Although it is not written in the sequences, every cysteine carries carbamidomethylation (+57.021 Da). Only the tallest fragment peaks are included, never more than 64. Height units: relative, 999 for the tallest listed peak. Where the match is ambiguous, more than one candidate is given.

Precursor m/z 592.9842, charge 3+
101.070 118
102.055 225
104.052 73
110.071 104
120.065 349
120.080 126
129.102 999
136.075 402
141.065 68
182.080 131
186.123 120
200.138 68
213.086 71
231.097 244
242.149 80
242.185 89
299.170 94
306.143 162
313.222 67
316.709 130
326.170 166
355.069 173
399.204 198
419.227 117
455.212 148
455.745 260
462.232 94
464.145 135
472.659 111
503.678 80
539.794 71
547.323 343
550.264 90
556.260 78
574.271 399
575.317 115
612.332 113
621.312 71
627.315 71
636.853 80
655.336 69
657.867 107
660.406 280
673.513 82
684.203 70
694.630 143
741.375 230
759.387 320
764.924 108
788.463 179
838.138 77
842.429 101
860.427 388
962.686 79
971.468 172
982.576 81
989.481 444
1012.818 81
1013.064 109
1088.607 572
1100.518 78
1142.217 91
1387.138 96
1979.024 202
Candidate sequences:
#1 IKAAYLQETGKPLDET	99%
Mods: none; Calculated monoisotopic mass: 1775.9305 Da; Precursor mass error: +0.1 ppm; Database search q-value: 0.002; Source protein: Annexin A1 (ANXA1, P04083)
Ions assigned: 989.481 y9; 136.075 imm(Y); 574.271 y5; 860.427 y8; 120.065 y1; 547.323 b5; 759.387 y7; 660.406 b6; 231.097 y2-H2O; 741.375 y7-H2O; 102.055 y1-H2O; 788.463 b7; 971.468 y9-H2O; 326.170 int(PLD); 306.143 int(AAY); 455.212 int(PLDE); 186.123 int(GK); 101.070 imm(Q); 419.227 int(AAYL); 764.924 b14++; 842.429 y8-H2O; 550.264 y10-H2O++; 242.185 b2; 242.149 int(LQ); 556.260 y5-H2O; 200.138 int(KA); 313.222 b3

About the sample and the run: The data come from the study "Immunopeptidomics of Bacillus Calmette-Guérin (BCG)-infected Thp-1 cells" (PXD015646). The sample: organism: Homo sapiens infected with Mycobacterium bovis BCG; strain: THP-1; material: macrophage-like cells (PMA-differentiated); treatment: infection with BCG-GFP; extract: HLA class I-bound peptides (W6/32 immunoprecipitation); fraction: pooled odd HPLC fractions. No digest: the peptides were measured without adding a protease. The data come from Orbitrap Fusion Lumos.